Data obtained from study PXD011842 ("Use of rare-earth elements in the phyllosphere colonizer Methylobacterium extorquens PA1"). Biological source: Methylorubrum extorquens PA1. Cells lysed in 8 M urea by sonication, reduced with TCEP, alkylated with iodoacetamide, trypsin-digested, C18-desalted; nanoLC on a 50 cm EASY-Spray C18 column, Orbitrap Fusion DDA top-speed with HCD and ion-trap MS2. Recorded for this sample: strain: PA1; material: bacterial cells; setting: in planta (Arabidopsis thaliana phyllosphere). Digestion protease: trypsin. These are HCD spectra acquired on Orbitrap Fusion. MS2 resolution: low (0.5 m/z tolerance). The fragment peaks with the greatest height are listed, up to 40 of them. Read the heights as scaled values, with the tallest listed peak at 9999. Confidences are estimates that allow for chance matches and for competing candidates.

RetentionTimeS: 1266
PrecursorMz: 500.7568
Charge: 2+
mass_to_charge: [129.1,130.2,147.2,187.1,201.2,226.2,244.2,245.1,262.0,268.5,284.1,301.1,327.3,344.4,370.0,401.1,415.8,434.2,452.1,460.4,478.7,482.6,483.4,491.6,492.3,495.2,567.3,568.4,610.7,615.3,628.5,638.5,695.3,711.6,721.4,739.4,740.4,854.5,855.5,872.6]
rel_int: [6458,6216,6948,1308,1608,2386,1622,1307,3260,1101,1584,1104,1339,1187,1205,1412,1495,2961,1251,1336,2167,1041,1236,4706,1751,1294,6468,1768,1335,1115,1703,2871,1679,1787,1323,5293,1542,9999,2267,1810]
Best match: (-17.03)-QALRDATDK - near certain
PTMs: cyclisation to pyroglutamate on the N-terminus
Formula: C41H69N13O16
Calculated monoisotopic mass: 999.4985 Da
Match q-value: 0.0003
Measured neutral mass: 999.499 Da
Residues the ladder does not order: Q1-D5
What each peak is: 129.1 y1-H2O, 147.2 y1, 262.0 y2, 284.1 b5^2, 434.2 y4, 491.6 p-H2O^2, 567.3 b5, 568.4 b5 M+1, 638.5 b6, 721.4 b7-H2O, 739.4 b7, 740.4 b7 M+1, 854.5 b8, 855.5 b8 M+1